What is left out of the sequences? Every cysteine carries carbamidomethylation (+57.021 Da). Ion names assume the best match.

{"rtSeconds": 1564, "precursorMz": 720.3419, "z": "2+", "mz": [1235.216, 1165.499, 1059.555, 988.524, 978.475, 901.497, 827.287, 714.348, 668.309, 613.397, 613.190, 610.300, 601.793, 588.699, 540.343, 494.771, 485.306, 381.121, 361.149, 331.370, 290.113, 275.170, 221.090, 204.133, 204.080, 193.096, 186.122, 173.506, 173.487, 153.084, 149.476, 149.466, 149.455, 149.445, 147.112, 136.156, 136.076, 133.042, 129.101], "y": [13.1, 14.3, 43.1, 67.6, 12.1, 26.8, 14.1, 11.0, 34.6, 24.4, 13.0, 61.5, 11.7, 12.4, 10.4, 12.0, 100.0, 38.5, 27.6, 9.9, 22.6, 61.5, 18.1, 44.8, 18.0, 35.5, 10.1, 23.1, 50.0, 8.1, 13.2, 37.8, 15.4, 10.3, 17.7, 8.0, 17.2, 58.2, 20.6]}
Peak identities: y1 (147.112) | y2 (204.133) | y3 (275.170) | y5 (485.306) | y6 (613.397) | y8 (901.497) | y9 (988.524) | y9 2+ (494.771) | y10 (1059.555) | y11 2+ (610.300) | b2 (221.090) | b3 (381.121) | b7 (827.287) | b10 (1165.499) | y1-H2O (129.101) | y2-H2O (186.122) | y11-NH3 2+ (601.793) | a2 (193.096) | imm C(cam) (133.042) | imm Y (136.076)
Proposed sequence: GYCASCQKPIAGK
Match probability: 0.99
Modified residues: only the fixed ones
Formula: C60H98N18O19S2
Calculated monoisotopic mass: 1438.6697 Da
Mass error: -0.3 ppm
Bonds covered: 9 of 12
Organism: Mus musculus

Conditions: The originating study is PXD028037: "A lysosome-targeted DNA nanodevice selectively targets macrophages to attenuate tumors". Source organism: Mus musculus. For digestion, trypsin was used. MS/MS on Orbitrap Fusion Lumos, fragmentation by HCD.